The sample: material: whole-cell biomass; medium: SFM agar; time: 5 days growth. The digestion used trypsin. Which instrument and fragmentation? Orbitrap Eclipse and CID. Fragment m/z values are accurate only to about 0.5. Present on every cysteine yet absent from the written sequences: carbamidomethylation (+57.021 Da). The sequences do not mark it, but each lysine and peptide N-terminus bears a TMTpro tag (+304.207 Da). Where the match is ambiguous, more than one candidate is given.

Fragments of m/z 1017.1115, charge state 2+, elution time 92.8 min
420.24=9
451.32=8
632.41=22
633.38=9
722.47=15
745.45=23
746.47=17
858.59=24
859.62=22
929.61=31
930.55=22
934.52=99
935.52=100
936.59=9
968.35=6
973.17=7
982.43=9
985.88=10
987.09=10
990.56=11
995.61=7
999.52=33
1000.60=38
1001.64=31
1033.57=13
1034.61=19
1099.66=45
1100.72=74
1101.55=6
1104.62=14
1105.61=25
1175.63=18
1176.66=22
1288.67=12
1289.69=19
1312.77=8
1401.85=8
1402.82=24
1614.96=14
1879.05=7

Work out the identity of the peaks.
b1 = 420.24, y1 = 451.32, b3 = 632.41, y4 = 722.47, b4 = 745.45, b5 = 858.59, b6 = 929.61, b6 M+1 = 930.55, y6 = 934.52, b7 = 1000.60, b7 M+1 = 1001.64, y7 = 1033.57, b8 = 1099.66, y8 = 1104.62, y9 = 1175.63, y10 = 1288.67, y11 = 1401.85

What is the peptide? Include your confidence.
DLVILAAVPDAAEK
Probability: 0.99

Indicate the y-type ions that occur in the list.
y1, y4, y6, y7, y8, y9, y10 and y11.

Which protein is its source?
DNA polymerase III subunit gamma/tau (dnaX, A0ABY3WTU4), residues 294 to 307.